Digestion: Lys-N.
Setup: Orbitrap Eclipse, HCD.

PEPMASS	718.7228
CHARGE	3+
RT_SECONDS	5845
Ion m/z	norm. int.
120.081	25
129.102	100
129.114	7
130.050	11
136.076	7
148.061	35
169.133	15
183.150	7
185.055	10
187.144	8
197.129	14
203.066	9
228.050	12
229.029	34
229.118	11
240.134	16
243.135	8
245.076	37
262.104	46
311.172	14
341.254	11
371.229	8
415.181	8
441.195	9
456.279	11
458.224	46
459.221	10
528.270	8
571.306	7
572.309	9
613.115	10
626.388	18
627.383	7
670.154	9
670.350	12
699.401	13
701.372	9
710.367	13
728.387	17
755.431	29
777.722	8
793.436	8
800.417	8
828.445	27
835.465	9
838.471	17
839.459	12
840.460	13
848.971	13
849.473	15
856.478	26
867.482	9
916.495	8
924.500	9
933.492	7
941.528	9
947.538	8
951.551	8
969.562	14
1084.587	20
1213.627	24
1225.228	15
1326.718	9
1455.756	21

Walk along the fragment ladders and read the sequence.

Precursor: m/z 718.7228; charge: 3+; neutral mass: 2153.147 Da.

y series read C-terminus first; origin at water plus a proton (19.018):
y1 148.061: +129.043 = E
y2 262.104: +114.043 = N
y4 458.224: +196.120 = maybe P + V; order not shown
y5 571.306: +113.082 = L/I
y6 699.401: +128.095 = K
y7 828.445: +129.044 = E
y8 941.528: +113.083 = L/I
Gap from the last y ion to MH+: 1212.63 = a gap, left open

b series, N-terminal residue first, counted from a proton (1.007):
b(n) 341.254: +340.247 = a gap, left open
b(n) 456.279: +115.025 = D
b(n) 626.388: +170.109 = maybe A + V, or G + L/I; order not shown
b(n) 755.431: +129.043 = E
b(n) 856.478: +101.047 = T
b(n) 969.562: +113.084 = L/I
b(n) 1084.587: +115.025 = D
b(n) 1213.627: +129.040 = E
b(n) 1326.718: +113.091 = L/I
b(n) 1455.756: +129.038 = E

Together the steps give (340.247 Da)D(170.109 Da)ETLDELEKL(196.120 Da)NE, with each open stretch written as its mass. L stands for leucine or isoleucine, which have the same mass.

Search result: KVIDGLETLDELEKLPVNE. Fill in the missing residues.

The gap of 340.247 is KVI, calculated 340.247.
The gap of 170.109 is GL, calculated 170.106.
The gap of 196.120 is PV, calculated 196.121.
The whole peptide comes to 2153.147 Da, against 2153.147 measured.

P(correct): 0.99
Peaks accounted for: 130.050 is y1-H2O | 148.061 is y1 | 169.133 is int PV-CO | 197.129 is int PV | 229.118 is int ID | 243.135 is int LE | 245.076 is y2-NH3 | 262.104 is y2 | 311.172 is int PVN | 341.254 is b3 | 371.229 is int LEK | 415.181 is int DGLE | 441.195 is y4-NH3 | 456.279 is b4 | 458.224 is y4 | 571.306 is y5 | 626.388 is b6 | 699.401 is y6 | 728.387 is b13(2+) | 755.431 is b7 | 828.445 is y7 | 838.471 is b8-H2O | 839.459 is b8-NH3 | 840.460 is b15-NH3(2+) | 848.971 is b15(2+) | 849.473 is b15(2+) 13C | 856.478 is b8 | 924.500 is y8-NH3 | 941.528 is y8 | 951.551 is b9-H2O | 969.562 is b9 | 1084.587 is b10 | 1213.627 is b11 | 1326.718 is b12 | 1455.756 is b13